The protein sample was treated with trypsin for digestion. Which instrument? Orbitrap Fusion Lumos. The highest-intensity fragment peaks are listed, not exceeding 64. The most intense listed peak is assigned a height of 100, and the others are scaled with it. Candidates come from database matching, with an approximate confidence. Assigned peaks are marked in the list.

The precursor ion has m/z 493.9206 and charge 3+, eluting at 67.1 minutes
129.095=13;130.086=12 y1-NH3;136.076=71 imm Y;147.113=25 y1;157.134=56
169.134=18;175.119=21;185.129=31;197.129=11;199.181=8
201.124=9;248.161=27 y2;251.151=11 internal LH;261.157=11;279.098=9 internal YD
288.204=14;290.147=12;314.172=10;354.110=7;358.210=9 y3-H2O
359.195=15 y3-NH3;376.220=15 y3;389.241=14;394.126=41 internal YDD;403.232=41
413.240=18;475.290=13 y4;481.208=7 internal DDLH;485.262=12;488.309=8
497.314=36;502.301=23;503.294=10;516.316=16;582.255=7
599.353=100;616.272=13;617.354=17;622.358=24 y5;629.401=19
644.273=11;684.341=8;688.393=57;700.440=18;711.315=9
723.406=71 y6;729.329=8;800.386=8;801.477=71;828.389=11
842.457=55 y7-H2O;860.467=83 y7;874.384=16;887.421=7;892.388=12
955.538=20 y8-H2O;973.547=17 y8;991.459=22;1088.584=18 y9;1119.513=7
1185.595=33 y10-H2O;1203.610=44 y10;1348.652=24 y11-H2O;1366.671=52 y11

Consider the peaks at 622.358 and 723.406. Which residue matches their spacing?
Delta = 101.048; match: threonine (T) (residue mass 101.048).

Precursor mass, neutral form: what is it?
Computed: 1478.740 Da. Method: (m/z − 1.00728) × 3.

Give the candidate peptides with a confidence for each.
IYDDLHTFVQTK, 99%

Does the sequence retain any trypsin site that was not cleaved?
No missed cleavages.

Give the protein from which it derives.
AAA+ ATPase domain-containing protein (g.40553, A0A1B6F8M3, Cuerna arida), residues 2316 to 2327; it is shared, with other genes numbering 1.

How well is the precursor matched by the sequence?
With a calculated m/z of 493.9208, the error comes to -0.4 ppm.

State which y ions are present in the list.
y1, y2, y3, y4, y5, y6, y7, y8, y9, y10 and y11.